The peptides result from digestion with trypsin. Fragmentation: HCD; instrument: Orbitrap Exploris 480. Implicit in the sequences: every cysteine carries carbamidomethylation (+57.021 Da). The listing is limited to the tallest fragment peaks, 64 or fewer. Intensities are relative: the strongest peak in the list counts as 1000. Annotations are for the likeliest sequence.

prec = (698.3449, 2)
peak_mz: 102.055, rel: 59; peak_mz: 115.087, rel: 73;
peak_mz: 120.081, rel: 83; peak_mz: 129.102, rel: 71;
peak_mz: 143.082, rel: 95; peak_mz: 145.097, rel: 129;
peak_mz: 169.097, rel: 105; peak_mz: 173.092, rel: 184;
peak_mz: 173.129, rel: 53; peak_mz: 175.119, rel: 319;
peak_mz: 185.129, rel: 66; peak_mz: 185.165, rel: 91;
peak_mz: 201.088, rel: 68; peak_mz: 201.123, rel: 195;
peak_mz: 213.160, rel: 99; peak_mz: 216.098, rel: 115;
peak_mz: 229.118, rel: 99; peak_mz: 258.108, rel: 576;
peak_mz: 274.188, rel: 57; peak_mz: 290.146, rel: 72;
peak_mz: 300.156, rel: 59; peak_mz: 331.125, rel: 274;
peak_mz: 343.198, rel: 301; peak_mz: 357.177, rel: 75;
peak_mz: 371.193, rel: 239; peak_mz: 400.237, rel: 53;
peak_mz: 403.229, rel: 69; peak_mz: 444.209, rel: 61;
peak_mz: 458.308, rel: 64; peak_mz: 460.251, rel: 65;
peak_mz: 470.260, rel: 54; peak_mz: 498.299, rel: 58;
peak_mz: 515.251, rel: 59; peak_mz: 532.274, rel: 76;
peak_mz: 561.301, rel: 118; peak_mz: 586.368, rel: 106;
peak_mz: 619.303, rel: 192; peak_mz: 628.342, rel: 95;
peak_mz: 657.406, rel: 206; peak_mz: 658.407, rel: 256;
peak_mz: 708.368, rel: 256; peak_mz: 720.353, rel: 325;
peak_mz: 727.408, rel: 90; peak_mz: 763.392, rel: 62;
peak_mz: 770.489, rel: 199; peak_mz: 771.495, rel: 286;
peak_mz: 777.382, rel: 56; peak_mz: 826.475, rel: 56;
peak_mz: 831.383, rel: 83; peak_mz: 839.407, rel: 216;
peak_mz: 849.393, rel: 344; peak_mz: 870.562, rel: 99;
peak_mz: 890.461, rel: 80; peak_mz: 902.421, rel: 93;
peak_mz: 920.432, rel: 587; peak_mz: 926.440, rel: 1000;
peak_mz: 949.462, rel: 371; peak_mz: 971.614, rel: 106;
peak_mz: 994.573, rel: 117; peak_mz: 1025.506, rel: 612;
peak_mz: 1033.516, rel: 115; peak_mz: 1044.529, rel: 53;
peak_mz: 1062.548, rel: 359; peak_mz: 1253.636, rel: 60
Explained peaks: 926.440 y8; 1025.506 y9; 258.108 b3; 175.119 y1; 343.198 a4; 708.368 y6; 371.193 b4; 839.407 y7; 561.301 y5; 143.082 b2; 120.081 imm. F; 115.087 a2; 290.146 y2; 460.251 y4; 300.156 internal ADI; 470.260 b5
Candidate: AADIVSMFTAVDR (confidence 90%)
PTMs: none
Elemental formula: C60H98N16O20S
Calculated monoisotopic mass: 1394.6864 Da
Bonds covered: 10 of 12
Likely also present: TATFDKVADIIAETSEIDR (3+, m/z 699.02): 173.092 b2; 403.229 y3; 532.274 y4; 619.303 y5; 720.353 y6; 849.393 y7; 920.432 y8; 949.462 b9; 1033.516 y9; 1062.548 b10